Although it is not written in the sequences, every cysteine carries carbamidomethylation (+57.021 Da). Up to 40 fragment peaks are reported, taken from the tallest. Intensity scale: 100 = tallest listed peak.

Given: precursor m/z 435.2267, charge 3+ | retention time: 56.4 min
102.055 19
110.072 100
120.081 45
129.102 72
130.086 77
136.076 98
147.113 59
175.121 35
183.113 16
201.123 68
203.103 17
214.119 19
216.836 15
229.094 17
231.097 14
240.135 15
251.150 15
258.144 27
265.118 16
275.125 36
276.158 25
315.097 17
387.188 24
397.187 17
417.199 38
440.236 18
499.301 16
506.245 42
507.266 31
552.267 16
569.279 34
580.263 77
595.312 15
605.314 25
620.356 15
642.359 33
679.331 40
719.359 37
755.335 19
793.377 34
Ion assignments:
* 102.055 = imm. E
* 110.072 = imm. H
* 129.102 = y1-18
* 130.086 = y1-17
* 136.076 = imm. Y
* 147.113 = y1
* 203.103 = b2
* 793.377 = b7
Call: TTYEGLQHLNK
Confidence in the match: 0.90
Modified residues: none | Elemental formula: C57H90N16O19 | Calculated monoisotopic mass: 1302.6568 Da | Mass error: +1.1 ppm | Share of listed intensity explained: 35% | Cleavages seen: 3 of 10 | Source protein: Protein FAM81A (FAM81A, Q8TBF8) | Residues whose order the peaks leave open: Y3-Q7, H8-N10

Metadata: Derived from Homo sapiens. Recorded for this sample: material: brain tissue; clinical group: idiopathic Parkinson's disease. The digesting enzyme was trypsin. MS/MS on Q Exactive HF, fragmentation by HCD.